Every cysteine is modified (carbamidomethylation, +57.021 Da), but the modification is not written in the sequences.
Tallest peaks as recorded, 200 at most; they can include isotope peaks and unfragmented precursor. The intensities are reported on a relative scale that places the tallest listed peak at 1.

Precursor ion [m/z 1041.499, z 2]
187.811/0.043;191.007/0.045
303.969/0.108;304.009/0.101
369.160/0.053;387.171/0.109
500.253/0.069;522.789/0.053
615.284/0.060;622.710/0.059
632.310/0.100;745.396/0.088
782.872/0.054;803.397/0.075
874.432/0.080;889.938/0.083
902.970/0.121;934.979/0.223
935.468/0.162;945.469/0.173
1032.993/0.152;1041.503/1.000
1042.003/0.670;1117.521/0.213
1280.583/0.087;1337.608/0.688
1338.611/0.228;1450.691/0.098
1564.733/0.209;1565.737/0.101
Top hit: AMTTLNIGYGDAAAQDDARK, fairly confident, 90%
Molecular formula: C86H140N26O32S
Monoisotopic mass: 2080.9848 Da
Bond coverage: 9 of 19
Protein's organism: Danio rerio
Precursor neutral mass: 2080.983 Da
Residues whose order the peaks leave open: A1-T3, T4-L5, G10-D11, A14-K20
Fragment annotation: 387.171 (b4-H2O); 500.253 (b5-H2O); 615.284 (b6-NH3); 632.310 (b6); 745.396 (b7); 782.872 (y15²⁺); 803.397 (y7); 874.432 (y8); 889.938 (y17²⁺); 945.469 (y9); 1032.993 (precursor-NH3²⁺); 1041.503 (precursor²⁺); 1042.003 (precursor²⁺ M+1); 1117.521 (y11); 1280.583 (y12); 1337.608 (y13); 1338.611 (y13 M+1); 1450.691 (y14); 1564.733 (y15); 1565.737 (y15 M+1)

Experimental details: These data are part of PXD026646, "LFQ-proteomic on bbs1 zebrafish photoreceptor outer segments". Sample origin: Danio rerio. Proteolysis was carried out with trypsin. Spectra from Q Exactive HF, fragmentation method HCD.